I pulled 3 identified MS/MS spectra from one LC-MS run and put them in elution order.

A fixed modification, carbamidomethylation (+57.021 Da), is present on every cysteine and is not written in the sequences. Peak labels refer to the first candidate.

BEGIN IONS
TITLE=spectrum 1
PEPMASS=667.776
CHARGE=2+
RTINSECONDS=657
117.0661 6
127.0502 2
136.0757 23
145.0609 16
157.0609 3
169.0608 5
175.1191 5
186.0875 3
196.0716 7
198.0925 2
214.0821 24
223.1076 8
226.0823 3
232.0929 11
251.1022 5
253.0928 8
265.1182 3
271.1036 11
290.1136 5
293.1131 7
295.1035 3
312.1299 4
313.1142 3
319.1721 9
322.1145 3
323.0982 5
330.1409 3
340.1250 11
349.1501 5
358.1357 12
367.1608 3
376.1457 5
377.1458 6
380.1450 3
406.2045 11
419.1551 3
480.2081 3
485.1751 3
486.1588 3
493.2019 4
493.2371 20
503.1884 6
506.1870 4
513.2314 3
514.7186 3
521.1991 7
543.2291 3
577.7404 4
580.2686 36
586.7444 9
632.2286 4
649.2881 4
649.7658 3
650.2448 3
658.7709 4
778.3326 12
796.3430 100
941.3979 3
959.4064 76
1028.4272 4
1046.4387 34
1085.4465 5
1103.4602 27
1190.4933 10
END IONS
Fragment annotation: 175.1191: y1, 319.1721: y3, 406.2045: y4, 493.2371: y5, 580.2686: y6, 796.3430: y8, 959.4064: y9, 480.2081: y9^2+, 1046.4387: y10, 1103.4602: y11, 1190.4933: y12, 145.0609: b2, 232.0929: b3, 376.1457: b5, 649.2881: y7-18, 778.3326: y8-18, 941.3979: y9-18, 1028.4272: y10-18, 514.7186: y10-18^2+, 1085.4465: y11-18, 543.2291: y11-18^2+, 586.7444: y12-18^2+, 127.0502: b2-18, 214.0821: b3-18, 271.1036: b4-18, 358.1357: b5-18, 521.1991: b6-18, 650.2448: b7-18, 117.0661: a2, 658.7709: precursor-18^2+, 223.1076: internal SY-28, 251.1022: internal SY, 265.1182: internal YQ(deam)-28, 293.1131: internal YQ(deam), 380.1450: internal SYQ(deam), 136.0757: immonium Y
First choice: GSSGSYQ(deam)SSSSGSR
Assignment confidence: 99%
Residues whose order the peaks leave open: G1-S2, Q7-S8, G12-S13

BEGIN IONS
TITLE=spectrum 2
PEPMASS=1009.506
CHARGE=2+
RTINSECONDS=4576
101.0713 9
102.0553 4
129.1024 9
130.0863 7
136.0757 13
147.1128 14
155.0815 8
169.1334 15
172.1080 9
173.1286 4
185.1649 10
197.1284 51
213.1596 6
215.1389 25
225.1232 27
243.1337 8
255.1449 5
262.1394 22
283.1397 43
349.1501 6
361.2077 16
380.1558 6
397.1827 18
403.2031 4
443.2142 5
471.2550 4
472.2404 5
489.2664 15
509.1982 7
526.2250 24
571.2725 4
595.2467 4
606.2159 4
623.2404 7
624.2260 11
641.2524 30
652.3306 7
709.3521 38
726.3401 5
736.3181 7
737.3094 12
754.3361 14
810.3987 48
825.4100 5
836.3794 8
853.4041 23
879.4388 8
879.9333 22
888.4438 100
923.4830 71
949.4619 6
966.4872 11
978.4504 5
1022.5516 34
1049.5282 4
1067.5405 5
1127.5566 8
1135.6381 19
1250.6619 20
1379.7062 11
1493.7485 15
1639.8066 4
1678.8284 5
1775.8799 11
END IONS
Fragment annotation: 147.1128: y1, 262.1394: y2, 361.2077: y3, 489.2664: y4, 652.3306: y5, 709.3521: y6, 810.3987: y7, 923.4830: y8, 1022.5516: y9, 1135.6381: y10, 1250.6619: y11, 1379.7062: y12, 1493.7485: y13, 1678.8284: y15, 1775.8799: y16, 888.4438: y16^2+, 243.1337: b2, 129.1024: y1-18, 130.0863: y1-17, 471.2550: y4-18, 472.2404: y4-17, 879.4388: y16-18^2+, 879.9333: y16-17^2+, 225.1232: b2-18, 978.4504: b9-18, 1639.8066: b15-18, 102.0553: a1, 215.1389: a2, 155.0815: internal PG, 185.1649: internal LV-28, 213.1596: internal LV, 283.1397: internal PGQ, 349.1501: internal GYQ, 397.1827: internal PGQN, 526.2250: internal PGQNE, 641.2524: internal PGQNED, 101.0713: immonium Q, 136.0757: immonium Y
First choice: (ac)-SLPGQNEDLVLTGYQVDK
Assignment confidence: 99%
Residues whose order the peaks leave open: S1-L2, G4-Q5

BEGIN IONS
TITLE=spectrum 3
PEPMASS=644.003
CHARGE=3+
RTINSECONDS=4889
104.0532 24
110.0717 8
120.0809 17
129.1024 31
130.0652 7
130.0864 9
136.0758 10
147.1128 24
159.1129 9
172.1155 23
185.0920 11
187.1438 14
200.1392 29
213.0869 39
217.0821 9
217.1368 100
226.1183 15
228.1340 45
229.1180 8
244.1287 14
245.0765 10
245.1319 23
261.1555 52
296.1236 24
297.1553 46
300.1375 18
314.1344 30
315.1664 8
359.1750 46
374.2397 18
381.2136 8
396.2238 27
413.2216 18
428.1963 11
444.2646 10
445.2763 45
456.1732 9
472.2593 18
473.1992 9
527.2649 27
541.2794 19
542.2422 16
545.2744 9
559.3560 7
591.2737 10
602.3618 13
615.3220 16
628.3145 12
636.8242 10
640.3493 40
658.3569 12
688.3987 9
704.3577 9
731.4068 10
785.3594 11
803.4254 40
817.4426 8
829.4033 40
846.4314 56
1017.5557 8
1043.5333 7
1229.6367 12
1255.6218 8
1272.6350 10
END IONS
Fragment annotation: 147.1128: y1, 261.1555: y2, 374.2397: y3, 445.2763: y4, 602.3618: y5, 731.4068: y6, 846.4314: y7, 1272.6350: y11, 636.8242: y11^2+, 245.1319: b2, 359.1750: b3, 472.2593: b4, 658.3569: b6, 129.1024: y1-18, 130.0864: y1-17, 244.1287: y2-17, 829.4033: y7-17, 1043.5333: y9-17, 1255.6218: y11-17, 628.3145: y11-17^2+, 541.2794: b5-18, 640.3493: b6-18, 217.1368: a2, 444.2646: a4, 185.0920: internal PD-28, 200.1392: internal IN-28, 213.0869: internal PD, 217.0821: internal DT, 228.1340: internal IN, 229.1180: internal ID, 245.0765: internal DE, 296.1236: internal PDT-18, 297.1553: internal NLS-18, 314.1344: internal PDT, 315.1664: internal NLS, 473.1992: internal DER(cit)A, 542.2422: internal PDTID, 104.0532: immonium M
First choice: MINLSVPDTIDER(cit)AINK
Assignment confidence: 99%
Residues whose order the peaks leave open: M1-I2, S5-V6, P7-I10

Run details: The analysed material came from Homo sapiens. Enzyme used for proteolysis: trypsin. The data were collected using HCD fragmentation.